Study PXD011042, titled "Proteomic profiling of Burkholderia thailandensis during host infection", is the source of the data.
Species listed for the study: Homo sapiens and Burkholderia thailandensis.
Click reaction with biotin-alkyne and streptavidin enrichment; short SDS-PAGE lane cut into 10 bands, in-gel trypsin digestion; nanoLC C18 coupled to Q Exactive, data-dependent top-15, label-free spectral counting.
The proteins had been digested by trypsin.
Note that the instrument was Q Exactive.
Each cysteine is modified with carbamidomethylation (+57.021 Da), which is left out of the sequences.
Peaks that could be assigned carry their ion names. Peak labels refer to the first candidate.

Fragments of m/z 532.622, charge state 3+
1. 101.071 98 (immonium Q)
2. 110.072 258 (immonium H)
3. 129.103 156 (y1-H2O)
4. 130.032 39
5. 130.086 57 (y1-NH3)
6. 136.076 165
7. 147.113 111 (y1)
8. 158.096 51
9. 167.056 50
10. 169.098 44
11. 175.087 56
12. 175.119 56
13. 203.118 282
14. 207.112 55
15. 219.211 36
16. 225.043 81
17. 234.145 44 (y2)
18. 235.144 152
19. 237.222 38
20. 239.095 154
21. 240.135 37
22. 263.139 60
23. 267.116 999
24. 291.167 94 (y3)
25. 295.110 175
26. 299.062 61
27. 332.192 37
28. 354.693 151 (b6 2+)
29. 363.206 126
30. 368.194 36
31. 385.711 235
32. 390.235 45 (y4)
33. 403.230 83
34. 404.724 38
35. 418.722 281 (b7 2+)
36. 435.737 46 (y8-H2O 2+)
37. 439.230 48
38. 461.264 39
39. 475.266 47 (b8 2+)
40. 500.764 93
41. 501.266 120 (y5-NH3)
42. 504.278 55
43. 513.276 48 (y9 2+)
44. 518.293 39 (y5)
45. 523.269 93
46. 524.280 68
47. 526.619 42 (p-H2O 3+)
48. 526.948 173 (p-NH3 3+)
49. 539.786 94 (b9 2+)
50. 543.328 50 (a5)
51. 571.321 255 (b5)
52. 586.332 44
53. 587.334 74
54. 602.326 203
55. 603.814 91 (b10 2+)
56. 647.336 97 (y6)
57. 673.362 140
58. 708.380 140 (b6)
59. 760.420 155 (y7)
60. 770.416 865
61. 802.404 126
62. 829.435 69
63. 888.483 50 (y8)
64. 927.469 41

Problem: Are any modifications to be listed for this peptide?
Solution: No modification to report.

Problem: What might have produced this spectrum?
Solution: RLTAEHQIEQVGSK (almost certain, 99%)

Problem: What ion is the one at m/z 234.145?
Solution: m/z 234.145 is labelled y2, which refers to the last 2 residues (SK), charge 1+.